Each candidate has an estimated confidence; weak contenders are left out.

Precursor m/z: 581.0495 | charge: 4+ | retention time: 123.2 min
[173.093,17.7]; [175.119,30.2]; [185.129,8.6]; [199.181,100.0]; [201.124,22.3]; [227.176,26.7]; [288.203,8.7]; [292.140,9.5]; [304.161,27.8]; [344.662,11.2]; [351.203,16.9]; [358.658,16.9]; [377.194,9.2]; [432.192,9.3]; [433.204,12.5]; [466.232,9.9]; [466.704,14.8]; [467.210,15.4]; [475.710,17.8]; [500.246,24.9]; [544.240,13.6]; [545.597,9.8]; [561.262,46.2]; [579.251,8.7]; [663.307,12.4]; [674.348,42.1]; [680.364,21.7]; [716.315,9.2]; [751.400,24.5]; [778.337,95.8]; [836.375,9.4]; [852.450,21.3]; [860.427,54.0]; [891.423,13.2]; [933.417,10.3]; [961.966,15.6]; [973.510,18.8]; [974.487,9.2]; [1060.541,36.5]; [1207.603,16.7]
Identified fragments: 175.119 y1 +R, 304.161 y2 +E, 433.204 y3 +E, 561.262 y4 +Q, 674.348 y5 +L, 860.427 y6 +W, 973.510 y7 +L, 1060.541 y8 +S, 1207.603 y9 +F, 961.966 y16++, 227.176 b2 +LI, 544.240 y4-NH3, 199.181 a2, 173.093 internal AT, 185.129 internal IA, 201.124 internal SL, 292.140 internal PGH, 579.251 internal PGHTAD
Likeliest peptide: LIATPGHTADHFSLWLQEER
Est. probability: 99%
Monoisotopic mass: 2320.1600 Da | Precursor mass error: +3.8 ppm | Cleavages seen: 11 of 19 | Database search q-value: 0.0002 | Species: Caenorhabditis elegans | Precursor neutral mass: 2320.169 Da
Apparently also in the isolation window: RVEDYDITATLDGFK (3+), giving 351.203 y3, 466.232 y4, 500.246 b4, 663.307 b5, 680.364 y6, 751.400 y7, 778.337 b6, 852.450 y8, 891.423 b7

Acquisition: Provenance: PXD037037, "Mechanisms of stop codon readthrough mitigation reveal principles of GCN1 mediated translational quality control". The study's record names Caenorhabditis elegans and Homo sapiens. The enzyme used for digestion was trypsin. Recorded with HCD fragmentation (instrument: Q Exactive HF).